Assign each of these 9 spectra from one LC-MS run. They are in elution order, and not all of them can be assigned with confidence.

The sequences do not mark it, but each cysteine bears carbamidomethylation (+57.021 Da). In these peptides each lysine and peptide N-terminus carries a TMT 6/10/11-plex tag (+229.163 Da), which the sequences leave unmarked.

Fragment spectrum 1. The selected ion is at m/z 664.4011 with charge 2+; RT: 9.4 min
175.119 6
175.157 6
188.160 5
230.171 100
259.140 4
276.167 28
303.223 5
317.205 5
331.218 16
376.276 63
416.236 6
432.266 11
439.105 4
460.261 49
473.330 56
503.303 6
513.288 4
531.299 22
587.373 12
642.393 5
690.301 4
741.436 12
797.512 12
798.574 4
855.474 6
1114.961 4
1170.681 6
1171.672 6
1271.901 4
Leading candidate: no confident match

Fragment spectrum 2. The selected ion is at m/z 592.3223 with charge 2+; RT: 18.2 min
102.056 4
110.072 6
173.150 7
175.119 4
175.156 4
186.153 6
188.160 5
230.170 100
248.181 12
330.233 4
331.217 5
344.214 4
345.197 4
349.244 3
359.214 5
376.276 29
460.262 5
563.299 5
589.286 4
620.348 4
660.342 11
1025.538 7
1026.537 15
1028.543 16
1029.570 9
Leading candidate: no peptide assigned

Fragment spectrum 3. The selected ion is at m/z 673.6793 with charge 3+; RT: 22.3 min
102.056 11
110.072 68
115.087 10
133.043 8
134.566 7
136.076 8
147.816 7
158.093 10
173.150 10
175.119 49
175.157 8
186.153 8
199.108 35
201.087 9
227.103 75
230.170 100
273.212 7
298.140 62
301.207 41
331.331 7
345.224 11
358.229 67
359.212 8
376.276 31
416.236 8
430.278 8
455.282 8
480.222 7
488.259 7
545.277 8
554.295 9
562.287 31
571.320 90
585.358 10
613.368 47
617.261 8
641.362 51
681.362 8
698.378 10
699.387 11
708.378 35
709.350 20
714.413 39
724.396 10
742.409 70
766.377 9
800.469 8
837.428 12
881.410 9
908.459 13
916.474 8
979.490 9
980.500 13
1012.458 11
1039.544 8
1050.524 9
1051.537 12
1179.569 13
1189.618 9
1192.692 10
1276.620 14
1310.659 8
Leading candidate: no peptide assigned
Some peaks fit a peptide that may have been co-isolated: AGPWTPEAAAEHPEAVR [z=3] - y1 (175.12); y3 (345.22); b2 (358.23); b3 (455.28); y5 (571.32); b4 (641.36); y6 (708.38); b5 (742.41); y8 (908.46); y9 (979.49); b8 (1039.54); y11 (1179.57); y12 (1276.62); b11 (1310.66)

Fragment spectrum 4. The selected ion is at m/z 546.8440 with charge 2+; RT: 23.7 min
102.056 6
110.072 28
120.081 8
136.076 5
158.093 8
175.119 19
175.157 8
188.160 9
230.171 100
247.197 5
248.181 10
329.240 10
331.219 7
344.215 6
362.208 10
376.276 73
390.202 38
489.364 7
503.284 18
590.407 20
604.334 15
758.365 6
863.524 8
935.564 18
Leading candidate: not identified

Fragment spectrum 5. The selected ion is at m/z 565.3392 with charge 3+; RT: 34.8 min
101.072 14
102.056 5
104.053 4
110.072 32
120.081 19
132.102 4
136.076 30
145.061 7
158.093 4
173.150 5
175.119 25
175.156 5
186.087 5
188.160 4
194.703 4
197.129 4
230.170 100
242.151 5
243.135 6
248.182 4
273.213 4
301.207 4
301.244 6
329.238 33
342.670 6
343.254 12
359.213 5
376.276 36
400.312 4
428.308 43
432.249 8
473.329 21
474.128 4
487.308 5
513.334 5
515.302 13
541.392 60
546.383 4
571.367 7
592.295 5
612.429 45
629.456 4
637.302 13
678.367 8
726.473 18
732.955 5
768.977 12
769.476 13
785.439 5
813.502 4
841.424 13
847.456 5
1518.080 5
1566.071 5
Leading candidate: no confident match

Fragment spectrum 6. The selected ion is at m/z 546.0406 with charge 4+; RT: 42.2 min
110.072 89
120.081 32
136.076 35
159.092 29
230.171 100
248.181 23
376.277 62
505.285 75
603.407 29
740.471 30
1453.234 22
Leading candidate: TSSGFGCILAHSMGLGK
Conf.: 60%
Interpreted peaks: immonium H (110.07); immonium F (120.08); cleaved tag (230.17); y1 (376.28); b3 (505.29); y4 (603.41)

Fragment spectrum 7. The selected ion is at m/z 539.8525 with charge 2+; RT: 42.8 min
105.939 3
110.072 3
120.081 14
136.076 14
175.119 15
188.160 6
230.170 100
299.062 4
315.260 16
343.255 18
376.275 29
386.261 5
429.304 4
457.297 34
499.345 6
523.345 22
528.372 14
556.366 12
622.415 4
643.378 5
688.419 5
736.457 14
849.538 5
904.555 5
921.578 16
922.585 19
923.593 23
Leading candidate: unknown

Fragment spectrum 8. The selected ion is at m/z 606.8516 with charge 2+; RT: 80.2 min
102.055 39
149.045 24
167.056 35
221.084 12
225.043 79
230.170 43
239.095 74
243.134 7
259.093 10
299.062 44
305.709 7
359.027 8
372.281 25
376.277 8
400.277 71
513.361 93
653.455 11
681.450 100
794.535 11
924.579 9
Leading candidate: GLLPALEEAA
Conf.: 70%
Interpreted peaks: immonium E (102.06); cleaved tag (230.17); int. LE (243.13); int. EE (259.09); a2 (372.28); b2 (400.28); b3 (513.36); a5 (653.46); b5 (681.45); b6 (794.54)

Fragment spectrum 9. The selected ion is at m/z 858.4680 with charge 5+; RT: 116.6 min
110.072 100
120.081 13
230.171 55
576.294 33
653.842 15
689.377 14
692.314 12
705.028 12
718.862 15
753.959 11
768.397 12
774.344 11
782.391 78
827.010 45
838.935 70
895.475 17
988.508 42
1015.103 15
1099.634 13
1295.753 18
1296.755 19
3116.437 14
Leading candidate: no reliable match

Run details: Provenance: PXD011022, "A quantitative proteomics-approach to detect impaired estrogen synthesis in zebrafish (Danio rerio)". Sample species: Danio rerio. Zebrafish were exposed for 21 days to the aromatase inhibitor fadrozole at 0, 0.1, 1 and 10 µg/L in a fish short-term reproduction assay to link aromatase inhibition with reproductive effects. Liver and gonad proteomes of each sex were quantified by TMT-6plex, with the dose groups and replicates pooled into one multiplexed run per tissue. The sample: material: testis; time: 21 days exposure. Digested with trypsin. Acquired on Q Exactive.